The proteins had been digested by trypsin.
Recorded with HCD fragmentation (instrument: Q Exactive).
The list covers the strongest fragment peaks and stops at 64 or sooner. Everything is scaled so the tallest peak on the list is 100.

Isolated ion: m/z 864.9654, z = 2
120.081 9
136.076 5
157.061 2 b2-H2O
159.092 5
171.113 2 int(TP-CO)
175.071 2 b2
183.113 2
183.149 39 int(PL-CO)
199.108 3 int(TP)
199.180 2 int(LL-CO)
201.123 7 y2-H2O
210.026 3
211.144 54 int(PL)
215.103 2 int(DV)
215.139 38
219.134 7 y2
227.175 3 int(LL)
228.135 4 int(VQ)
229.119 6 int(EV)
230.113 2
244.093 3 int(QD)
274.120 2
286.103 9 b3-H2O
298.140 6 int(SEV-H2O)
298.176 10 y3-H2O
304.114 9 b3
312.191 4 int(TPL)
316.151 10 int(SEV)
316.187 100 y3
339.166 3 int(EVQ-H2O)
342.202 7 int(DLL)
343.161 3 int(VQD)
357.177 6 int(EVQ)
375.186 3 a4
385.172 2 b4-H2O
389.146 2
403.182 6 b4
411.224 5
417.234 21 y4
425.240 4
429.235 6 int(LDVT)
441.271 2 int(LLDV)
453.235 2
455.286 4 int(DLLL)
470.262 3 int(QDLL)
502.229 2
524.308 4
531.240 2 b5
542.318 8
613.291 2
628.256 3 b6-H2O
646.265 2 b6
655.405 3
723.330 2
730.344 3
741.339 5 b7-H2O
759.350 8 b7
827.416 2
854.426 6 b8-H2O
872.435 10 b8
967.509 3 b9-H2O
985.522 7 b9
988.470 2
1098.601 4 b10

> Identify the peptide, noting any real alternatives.
SSEVQDLLLLDVTPLS
Estimated confidence: 0.99
Alternative assignments: none in contention

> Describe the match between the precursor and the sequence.
m/z calculated: 864.9669. Resulting error: -1.8 ppm.

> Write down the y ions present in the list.
y2, y3 and y4.